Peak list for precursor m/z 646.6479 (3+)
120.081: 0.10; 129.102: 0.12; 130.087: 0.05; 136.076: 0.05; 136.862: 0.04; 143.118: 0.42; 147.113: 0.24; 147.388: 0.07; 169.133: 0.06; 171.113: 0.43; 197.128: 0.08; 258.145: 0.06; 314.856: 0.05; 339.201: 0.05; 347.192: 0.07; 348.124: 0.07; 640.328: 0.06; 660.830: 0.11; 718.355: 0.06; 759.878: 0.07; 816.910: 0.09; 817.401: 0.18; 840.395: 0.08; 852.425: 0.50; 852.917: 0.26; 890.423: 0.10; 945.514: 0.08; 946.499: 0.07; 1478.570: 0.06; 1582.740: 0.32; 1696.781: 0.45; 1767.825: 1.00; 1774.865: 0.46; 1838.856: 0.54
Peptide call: VAANFDDIEREAIM[+15.9949]AEK
Confidence: 90%
Modified residues: oxidation on M14
Formula: C82H132N22O30S
Monoisotopic mass: 1936.9200 Da
Mass error: +0.9 ppm
Matched intensity: 69%
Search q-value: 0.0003
From protein: ADP-ribosylation factor GTPase-activating protein 3 (LOC113500324, A0A7E5W8B3)
Position in protein: 215-231
Stretches of unproven order: F5-D6, D7-M14, A15-E16
Peak annotations: 120.081 = immonium F, 129.102 = y1-H2O, 130.087 = y1-NH3, 143.118 = a2, 147.113 = y1, 171.113 = b2, 258.145 = y2-H2O, 347.192 = y3, 348.124 = internal M[+15.9949]AE, 660.830 = y11²⁺, 1582.740 = y13, 1696.781 = y14, 1767.825 = y15, 1774.865 = y16-CH4SO, 1838.856 = y16

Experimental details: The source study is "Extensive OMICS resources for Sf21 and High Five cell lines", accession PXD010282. Species in the dataset: Spodoptera frugiperda and Trichoplusia ni. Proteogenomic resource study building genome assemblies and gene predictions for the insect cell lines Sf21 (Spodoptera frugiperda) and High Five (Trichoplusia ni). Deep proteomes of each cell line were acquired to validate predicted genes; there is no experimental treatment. Experimental condition: strain: High Five; material: cells; extract: tryptic peptides, high pH reversed-phase prefractionated; method: MaxQuant Andromeda peak list, HCD FTMS. The peptides result from digestion with trypsin. The software merged each recognised isotope cluster into one peak at charge 1.